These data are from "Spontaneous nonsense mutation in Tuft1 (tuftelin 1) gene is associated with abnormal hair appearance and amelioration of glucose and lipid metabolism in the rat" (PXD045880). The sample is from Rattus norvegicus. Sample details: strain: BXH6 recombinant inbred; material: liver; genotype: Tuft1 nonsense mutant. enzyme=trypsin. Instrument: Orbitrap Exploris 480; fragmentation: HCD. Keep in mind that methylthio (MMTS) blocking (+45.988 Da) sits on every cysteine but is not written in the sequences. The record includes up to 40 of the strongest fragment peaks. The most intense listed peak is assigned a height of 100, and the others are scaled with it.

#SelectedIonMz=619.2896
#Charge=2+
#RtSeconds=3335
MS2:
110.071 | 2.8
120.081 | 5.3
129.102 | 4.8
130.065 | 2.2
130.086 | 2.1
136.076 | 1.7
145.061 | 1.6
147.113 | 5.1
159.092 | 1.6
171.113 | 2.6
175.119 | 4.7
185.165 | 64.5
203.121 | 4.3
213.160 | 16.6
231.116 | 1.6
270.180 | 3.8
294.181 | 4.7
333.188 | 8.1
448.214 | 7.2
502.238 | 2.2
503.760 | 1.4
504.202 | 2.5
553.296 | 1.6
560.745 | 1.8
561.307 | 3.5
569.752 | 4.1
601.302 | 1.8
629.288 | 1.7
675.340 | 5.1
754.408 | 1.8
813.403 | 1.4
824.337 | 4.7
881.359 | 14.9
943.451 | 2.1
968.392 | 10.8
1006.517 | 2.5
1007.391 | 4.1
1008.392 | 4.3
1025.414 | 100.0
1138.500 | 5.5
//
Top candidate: VIGSGCNLDSAR - very high
Modifications: only the fixed ones; Theoretical neutral mass: 1236.5591 Da; Precursor mass error: +4.5 ppm
Assignments: int GS (145.061) | int IG (171.113) | y1 (175.119) | a2 (185.165) | b2 (213.160) | b3 (270.180) | y3 (333.188) | y4 (448.214) | y10-H2O++ (504.202) | y11-H2O++ (560.745) | y11++ (569.752) | y6 (675.340) | y7 (824.337) | y8 (881.359) | y9 (968.392) | y10-NH3 (1008.392) | y10 (1025.414) | y11 (1138.500)